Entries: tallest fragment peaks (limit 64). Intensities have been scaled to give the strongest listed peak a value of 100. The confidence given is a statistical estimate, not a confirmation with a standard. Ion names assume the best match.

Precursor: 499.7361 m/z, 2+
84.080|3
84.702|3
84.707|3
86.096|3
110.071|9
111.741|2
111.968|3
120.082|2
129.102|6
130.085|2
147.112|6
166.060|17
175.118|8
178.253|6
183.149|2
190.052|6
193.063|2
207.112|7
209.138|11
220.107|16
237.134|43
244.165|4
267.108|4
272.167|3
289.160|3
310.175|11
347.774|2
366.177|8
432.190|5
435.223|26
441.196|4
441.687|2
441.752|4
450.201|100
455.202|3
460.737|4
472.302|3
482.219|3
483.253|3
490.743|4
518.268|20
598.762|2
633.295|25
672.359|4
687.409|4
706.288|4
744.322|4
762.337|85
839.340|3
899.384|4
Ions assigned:
- y1+ +R, 175.118
- y2+ +N, 289.160
- y4+ +TQ, 518.268
- y5+ +D, 633.295
- y6+ +E, 762.337
- y7++ +H, 450.201
- b2+ +VH, 237.134
- b3+ +E, 366.177
- y6-H2O+, 744.322
- y7-H2O++, 441.196
- y7-NH3++, 441.687
- a2+, 209.138
- internal HE, 267.108
- imm. H, 110.071
Ranked matches:
  VHEDTQNR (confidence 0.99)
Formula: C39H63N15O16
Error: -0.1 ppm
Cleavages seen: 6 of 7
Peptide ends: one end was not made by the enzyme
Order not fixed by the main ion series: T5-Q6

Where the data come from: Conditions of this sample: organism: Saccharomyces cerevisiae. Proteins were digested with trypsin. Ions fragmented via HCD.